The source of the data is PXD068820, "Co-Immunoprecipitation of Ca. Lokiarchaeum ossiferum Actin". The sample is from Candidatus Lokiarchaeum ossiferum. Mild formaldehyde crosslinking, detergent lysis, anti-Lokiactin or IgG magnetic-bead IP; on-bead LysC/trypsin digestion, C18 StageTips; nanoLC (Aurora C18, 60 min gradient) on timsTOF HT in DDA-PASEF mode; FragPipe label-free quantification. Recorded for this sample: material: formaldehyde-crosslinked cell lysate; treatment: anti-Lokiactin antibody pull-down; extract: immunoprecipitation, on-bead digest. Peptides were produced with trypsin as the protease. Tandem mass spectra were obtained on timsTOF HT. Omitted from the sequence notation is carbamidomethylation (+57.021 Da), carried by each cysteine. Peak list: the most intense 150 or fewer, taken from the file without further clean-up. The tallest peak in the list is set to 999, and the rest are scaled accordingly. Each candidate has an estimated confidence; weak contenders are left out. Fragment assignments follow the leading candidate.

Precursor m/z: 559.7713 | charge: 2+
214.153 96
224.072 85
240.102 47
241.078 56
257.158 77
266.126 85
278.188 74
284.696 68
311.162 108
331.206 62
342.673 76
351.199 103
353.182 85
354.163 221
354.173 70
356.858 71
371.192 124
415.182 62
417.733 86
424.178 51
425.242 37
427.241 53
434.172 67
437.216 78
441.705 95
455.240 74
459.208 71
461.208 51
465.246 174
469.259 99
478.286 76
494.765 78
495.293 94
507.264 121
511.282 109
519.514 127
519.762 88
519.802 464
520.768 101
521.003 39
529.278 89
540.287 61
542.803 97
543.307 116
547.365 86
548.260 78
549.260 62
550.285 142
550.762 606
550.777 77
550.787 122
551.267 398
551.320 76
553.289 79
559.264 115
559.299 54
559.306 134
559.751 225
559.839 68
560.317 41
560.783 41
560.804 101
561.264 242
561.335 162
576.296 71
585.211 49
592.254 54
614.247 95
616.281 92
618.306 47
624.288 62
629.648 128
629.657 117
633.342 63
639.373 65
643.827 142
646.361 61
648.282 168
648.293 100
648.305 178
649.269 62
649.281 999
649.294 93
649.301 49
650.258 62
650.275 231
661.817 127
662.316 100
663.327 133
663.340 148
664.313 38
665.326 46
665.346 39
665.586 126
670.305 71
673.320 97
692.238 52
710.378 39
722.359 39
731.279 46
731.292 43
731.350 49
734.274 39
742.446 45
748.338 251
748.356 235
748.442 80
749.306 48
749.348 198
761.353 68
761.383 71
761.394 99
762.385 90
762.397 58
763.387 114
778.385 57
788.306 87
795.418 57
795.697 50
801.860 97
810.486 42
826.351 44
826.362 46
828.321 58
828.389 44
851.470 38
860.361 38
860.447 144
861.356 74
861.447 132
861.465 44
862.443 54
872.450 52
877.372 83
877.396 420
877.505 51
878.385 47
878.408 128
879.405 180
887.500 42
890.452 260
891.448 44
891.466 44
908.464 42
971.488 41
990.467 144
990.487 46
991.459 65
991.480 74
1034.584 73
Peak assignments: 592.254 -> y5; 649.281 -> y6; 748.356 -> y7; 877.396 -> y8; 990.467 -> y9; 371.192 -> b3; 860.361 -> y8-NH3; 353.182 -> b3-H2O; 354.163 -> b3-NH3; 624.288 -> b6-H2O; 826.362 -> b8-H2O; 214.153 -> a2; 550.762 -> p-H2O++; 551.267 -> p-H2O++ M+1
Match: QLEVGDSDQK
How sure: 0.98
Elemental formula: C45H75N13O20
Theoretical neutral mass: 1117.5251 Da
Mass error: +2.6 ppm
Explained intensity: 23%
Cleavages seen: 5 of 9
Protein match: TIR domain-containing protein (NEF87_000500, A0ABY6HL17)
Position in protein: 253-262
Measured neutral mass: 1117.528 Da